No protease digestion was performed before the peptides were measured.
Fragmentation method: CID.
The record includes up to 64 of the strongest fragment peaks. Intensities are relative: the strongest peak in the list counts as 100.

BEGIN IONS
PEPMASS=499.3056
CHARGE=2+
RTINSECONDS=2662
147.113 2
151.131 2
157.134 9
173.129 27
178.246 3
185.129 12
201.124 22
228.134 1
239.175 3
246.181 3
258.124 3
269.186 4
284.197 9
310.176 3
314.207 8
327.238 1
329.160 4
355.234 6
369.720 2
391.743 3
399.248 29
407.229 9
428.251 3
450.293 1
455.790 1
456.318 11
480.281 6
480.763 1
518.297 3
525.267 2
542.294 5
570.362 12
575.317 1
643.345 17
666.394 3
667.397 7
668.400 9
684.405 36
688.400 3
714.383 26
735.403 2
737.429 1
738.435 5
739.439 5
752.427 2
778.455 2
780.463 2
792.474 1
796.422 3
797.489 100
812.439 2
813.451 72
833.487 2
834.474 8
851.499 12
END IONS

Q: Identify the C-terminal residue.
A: Lysine, K.

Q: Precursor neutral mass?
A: By the relation M = (m/z − 1.00728) × 2, M is 996.597 Da.

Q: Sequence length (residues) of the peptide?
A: Its length is 9 residues.

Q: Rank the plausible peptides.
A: SILNNPIVK
Match confidence: 0.99

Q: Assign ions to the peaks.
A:
ion	m/z
y1	147.113
a2	173.129
b2	201.124
int. LN	228.134
y2	246.181
b3	314.207
y7²⁺	399.248
b4	428.251
y8²⁺	455.790
y4	456.318
b5-NH3	525.267
b5	542.294
y5	570.362
y6	684.405
b7-NH3	735.403
b7	752.427
y7-NH3	780.463
y7	797.489
b8-H2O	833.487
b8-NH3	834.474
b8	851.499

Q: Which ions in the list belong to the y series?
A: y1, y2, y4, y5, y6, y7 and y8.